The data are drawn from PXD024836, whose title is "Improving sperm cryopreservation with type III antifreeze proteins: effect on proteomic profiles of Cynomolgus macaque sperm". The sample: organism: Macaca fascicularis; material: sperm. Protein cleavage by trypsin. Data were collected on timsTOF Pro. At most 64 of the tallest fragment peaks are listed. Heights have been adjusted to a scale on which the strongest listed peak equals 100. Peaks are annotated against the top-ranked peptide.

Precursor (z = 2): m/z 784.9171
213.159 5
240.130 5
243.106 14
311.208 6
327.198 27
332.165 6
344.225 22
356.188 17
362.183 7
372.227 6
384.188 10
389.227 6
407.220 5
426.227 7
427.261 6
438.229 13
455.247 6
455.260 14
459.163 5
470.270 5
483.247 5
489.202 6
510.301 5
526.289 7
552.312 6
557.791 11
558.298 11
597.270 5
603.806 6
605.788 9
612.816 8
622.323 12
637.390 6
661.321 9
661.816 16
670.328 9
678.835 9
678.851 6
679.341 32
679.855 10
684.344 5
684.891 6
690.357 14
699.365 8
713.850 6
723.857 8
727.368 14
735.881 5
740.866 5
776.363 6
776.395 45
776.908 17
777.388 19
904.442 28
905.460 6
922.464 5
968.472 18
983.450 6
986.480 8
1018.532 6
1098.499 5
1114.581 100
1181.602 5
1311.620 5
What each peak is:
y4 526.289
y6 +SY 776.395
y7 +Q 904.442
y9 +PL 1114.581
y9++ 557.791
y11++ +NQ 678.851
b2 +VL 213.159
b3 +N 327.198
b4 +Q 455.260
b5 +P 552.312
y10-H2O++ 612.816
y11-NH3++ 670.328
b4-NH3 438.229
a4 427.261
internal-LNQ 356.188
y9++ M+1 558.298
Proposed peptides:
#1 VLNQPLQSYHELK [very strong]
Chemical formula: C71H113N19O21
Theoretical neutral mass: 1567.8358 Da
Mass error: -10.3 ppm
Share of listed intensity explained: 43%
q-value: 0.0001
Precursor neutral mass: 1567.820 Da
Order not shown by the fragments: V1-L2, S8-Y9, H10-K13